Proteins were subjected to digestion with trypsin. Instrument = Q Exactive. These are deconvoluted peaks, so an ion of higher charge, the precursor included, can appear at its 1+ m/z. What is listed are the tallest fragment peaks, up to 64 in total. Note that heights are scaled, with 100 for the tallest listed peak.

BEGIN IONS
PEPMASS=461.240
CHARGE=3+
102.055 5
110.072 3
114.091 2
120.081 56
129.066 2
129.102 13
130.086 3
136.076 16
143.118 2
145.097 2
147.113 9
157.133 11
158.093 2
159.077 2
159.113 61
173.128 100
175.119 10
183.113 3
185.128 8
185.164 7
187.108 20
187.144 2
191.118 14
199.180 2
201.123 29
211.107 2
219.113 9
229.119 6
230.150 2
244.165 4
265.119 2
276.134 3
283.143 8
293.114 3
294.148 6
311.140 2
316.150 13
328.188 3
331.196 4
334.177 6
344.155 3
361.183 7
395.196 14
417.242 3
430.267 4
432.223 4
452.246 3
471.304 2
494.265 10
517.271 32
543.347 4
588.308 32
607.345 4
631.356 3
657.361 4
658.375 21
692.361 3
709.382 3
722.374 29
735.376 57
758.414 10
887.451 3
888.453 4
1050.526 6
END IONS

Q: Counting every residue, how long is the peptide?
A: The peptide has 12 residues.

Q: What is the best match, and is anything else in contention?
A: LAFYETGEAPRK
Assignment confidence: 99%

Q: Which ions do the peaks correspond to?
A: 102.055 [imm. E], 120.081 [imm. F], 129.102 [y1-18], 130.086 [y1-17], 136.076 [imm. Y], 147.113 [y1], 157.133 [a2], 185.128 [b2], 471.304 [y4], 657.361 [y6], 758.414 [y7], 887.451 [y8], 1050.526 [y9]

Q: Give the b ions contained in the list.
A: b2.

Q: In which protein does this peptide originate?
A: Nucleolar protein 56 (nop56, Q6DRE5), residues 406 to 417.

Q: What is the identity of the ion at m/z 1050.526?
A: m/z 1050.526 = y9; the last 9 residues (YETGEAPRK), charge 1+.